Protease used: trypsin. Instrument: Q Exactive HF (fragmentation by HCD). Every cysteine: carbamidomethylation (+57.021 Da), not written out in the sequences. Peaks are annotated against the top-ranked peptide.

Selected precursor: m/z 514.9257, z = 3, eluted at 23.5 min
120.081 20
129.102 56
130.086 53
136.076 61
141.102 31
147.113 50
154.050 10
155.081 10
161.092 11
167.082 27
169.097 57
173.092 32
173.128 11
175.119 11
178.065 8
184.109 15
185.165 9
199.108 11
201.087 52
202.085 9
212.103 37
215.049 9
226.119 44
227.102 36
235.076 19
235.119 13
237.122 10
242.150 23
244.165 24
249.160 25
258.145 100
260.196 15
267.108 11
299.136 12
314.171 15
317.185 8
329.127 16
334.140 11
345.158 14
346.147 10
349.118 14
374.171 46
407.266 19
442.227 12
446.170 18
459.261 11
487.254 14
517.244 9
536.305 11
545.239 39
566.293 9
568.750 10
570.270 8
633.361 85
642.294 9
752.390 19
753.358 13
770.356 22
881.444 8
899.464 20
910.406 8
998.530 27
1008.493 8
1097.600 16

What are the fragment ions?
imm(F) = 120.081, y1-H2O = 129.102, y1-NH3 = 130.086, y1 = 147.113, a2 = 184.109, b2 = 212.103, y2 = 260.196, b3 = 299.136, y5++ = 317.185, int. NSM(ox) = 349.118, int. PEF = 374.171, y3 = 407.266, b4 = 446.170, int. PEFL = 487.254, a5 = 517.244, y4 = 536.305, b5 = 545.239, b10++ = 568.750, y5 = 633.361, b11++ = 642.294, y7-H2O = 881.444, y7 = 899.464, b8 = 910.406, y8 = 998.530, y9 = 1097.600

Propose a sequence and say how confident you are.
PNSM(ox)VVEHPEFLK (prob. 0.99)